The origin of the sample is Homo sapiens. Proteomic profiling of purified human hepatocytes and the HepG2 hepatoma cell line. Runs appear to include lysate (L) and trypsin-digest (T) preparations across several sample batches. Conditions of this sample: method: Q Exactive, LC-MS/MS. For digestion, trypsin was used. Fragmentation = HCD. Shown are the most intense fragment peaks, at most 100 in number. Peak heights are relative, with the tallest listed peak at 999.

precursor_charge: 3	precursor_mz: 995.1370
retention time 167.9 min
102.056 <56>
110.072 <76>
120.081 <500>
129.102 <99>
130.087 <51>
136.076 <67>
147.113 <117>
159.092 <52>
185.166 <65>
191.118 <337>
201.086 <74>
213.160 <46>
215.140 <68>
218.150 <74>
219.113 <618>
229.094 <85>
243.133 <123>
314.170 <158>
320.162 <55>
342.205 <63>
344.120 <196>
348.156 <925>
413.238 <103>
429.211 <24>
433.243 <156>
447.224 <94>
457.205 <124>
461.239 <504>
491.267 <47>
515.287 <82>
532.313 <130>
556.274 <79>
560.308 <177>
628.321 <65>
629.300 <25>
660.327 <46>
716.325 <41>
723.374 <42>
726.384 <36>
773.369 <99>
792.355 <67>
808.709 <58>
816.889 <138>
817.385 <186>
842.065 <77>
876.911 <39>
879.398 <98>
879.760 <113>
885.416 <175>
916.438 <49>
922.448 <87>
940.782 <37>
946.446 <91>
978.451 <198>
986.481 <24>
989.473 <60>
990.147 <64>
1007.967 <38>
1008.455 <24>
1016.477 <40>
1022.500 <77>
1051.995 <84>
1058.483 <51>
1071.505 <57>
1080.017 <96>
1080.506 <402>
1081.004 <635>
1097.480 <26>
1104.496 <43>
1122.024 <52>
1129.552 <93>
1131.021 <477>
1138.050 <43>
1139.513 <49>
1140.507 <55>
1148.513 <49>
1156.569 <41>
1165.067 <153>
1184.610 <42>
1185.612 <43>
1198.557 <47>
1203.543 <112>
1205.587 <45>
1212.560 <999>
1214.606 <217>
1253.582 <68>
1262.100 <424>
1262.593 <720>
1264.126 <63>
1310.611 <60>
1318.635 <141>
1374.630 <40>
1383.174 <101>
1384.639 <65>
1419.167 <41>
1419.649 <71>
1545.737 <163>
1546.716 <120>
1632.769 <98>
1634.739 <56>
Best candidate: FAELVYTGFWHSPEC(cam)EFVRHC(cam)IAK
Confidence in the match: 0.99
Alternative assignments: none found
Chemical formula: C138H195N35O36S2 | Precursor error: -1.8 ppm | Matched intensity: 78% | Bond coverage: 16 of 23 | Observed mass: 2982.389 Da
Assigned peaks: 1212.560 = y19^2+, 348.156 = b3, 1262.593 = y20^2+ isotope, 1081.004 = y17^2+ isotope, 219.113 = b2, 461.239 = b4, 120.081 = Imm-F, 1131.021 = y18^2+, 1262.100 = y20^2+, 1080.506 = y17^2+, 191.118 = a2, 1214.606 = b10, 978.451 = y15^2+, 817.385 = y13^2+ isotope, 560.308 = b5, 885.416 = y14^2+, 1545.737 = y12, 314.170 = internal AEL, 433.243 = a4, 1318.635 = y21^2+, 816.889 = y13^2+, 532.313 = a5, 243.133 = internal EL, 147.113 = y1, 1203.543 = y19-H2O^2+, 413.238 = internal AELV, 1383.174 = y22^2+, 773.369 = y12^2+, 129.102 = y1-H2O, 1632.769 = y13, 1051.995 = y16^2+, 110.072 = Imm-H, 201.086 = internal AE, 218.150 = y2, 215.140 = internal EL-CO, 1253.582 = y20-NH3^2+, 136.076 = Imm-Y, 628.321 = y5, 185.166 = internal LV-CO, 342.205 = internal ELV, 989.473 = parent-NH3^3+, 1071.505 = y17-H2O^2+, 102.056 = Imm-E, 320.162 = a3, 1122.024 = y18-H2O^2+, 159.092 = Imm-W, 130.087 = y1-NH3, 491.267 = y4, 660.327 = y10^2+, 213.160 = internal LV, 723.374 = b6, 1419.167 = b23^2+, 716.325 = y11-NH3^2+, 1374.630 = b22-H2O^2+, 876.911 = y14-NH3^2+